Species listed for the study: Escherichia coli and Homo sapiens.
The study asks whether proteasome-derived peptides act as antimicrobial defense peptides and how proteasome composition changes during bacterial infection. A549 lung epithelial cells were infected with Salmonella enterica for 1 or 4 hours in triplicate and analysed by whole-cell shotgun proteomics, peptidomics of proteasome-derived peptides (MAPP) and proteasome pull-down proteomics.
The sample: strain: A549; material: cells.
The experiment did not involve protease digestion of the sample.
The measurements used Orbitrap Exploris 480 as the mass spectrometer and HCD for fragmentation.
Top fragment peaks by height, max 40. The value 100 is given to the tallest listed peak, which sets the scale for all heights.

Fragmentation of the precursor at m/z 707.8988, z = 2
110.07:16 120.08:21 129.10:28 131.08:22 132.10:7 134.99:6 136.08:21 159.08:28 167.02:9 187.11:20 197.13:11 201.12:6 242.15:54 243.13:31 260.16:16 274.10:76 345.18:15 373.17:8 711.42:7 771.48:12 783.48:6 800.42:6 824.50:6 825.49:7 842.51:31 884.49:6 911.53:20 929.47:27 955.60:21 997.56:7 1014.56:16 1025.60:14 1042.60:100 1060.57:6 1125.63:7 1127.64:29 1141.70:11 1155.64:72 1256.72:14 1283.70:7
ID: SADVSLARELLQL (0.99)
Modified residues: none
Calculated mass: 1413.7827 Da
Precursor mass error: +0.2 ppm
Matched intensity: 65%
Observed mass: 1413.783 Da
Order not fixed by the main ion series: S1-A2
Peak annotations:
- a2, 131.08
- y1, 132.10
- b2, 159.08
- VS internal, 187.11
- SL internal, 201.12
- y2-H2O, 242.15
- y2-NH3, 243.13
- y2, 260.16
- b3, 274.10
- a4, 345.18
- b4, 373.17
- y6, 771.48
- b8, 800.42
- y7-H2O, 824.50
- y7-NH3, 825.49
- y7, 842.51
- b9, 929.47
- y8, 955.60
- y9-NH3, 1025.60
- a11, 1127.64
- y10, 1141.70
- b11, 1155.64
- y11, 1256.72
- b12, 1283.70